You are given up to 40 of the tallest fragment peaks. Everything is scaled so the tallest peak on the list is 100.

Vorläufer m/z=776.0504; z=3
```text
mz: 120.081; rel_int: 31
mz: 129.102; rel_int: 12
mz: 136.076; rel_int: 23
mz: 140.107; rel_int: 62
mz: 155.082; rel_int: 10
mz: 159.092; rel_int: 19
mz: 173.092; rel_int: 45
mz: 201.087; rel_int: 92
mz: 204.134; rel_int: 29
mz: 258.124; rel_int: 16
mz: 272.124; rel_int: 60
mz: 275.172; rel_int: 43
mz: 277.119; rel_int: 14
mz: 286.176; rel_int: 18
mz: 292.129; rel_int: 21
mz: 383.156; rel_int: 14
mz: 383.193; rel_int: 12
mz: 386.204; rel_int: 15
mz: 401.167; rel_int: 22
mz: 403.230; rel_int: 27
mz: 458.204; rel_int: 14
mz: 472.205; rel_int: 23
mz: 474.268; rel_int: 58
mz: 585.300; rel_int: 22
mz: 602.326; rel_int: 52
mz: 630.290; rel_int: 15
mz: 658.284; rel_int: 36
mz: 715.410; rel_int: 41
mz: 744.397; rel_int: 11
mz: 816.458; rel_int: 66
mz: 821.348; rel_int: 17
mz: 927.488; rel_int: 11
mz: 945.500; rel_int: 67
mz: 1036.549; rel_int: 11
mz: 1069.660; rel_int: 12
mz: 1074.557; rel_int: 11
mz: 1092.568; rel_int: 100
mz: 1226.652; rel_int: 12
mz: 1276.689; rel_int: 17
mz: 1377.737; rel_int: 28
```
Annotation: y2 (204.134), y3 (275.172), y4 (403.230), y5 (474.268), y6 (602.326), y7 (715.410), y8 (816.458), y9 (945.500), y10 (1092.568), y11 (1276.689), y12 (1377.737), b2 (201.087), b3 (272.124), b4 (401.167), b5 (472.205), b6 (658.284), b7 (821.348), y1-H2O (129.102), y4-NH3 (386.204), y6-NH3 (585.300), y9-H2O (927.488), y10-H2O (1074.557), y13-H2O^2+ (744.397), b4-H2O (383.156), a2 (173.092), a6 (630.290), AW internal (258.124), FE internal (277.119), TK(prop) internal (286.176), YQ internal (292.129), AEAW internal (458.204), imm(F) (120.081), imm(Y) (136.076), imm(W) (159.092)
Proposed sequence: AEAEAWYQTK(prop)FETLQAQAGK
Assignment confidence: 90%
Mods: propionylation on K10 | Molecular formula: C105H156N26O34 | Calculated monoisotopic mass: 2325.1277 Da | Precursor mass error: +0.7 ppm | Matched intensity: 90% | Cleavages seen: 17 of 19 | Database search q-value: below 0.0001 | Order not fixed by the main ion series: A1-E2, G19-K20

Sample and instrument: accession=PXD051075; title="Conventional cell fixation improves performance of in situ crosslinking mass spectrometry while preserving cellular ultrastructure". Species in the dataset: Escherichia coli and Homo sapiens. Experimental condition: strain: A549; material: cells; treatment: 4% formaldehyde fixation; dose: 1 mM labeling reagent; time: 30 min labeling; medium: Ham's F-12K with 10% FBS. Proteolytic enzyme: trypsin. Instrument = Orbitrap Eclipse; fragmentation = HCD.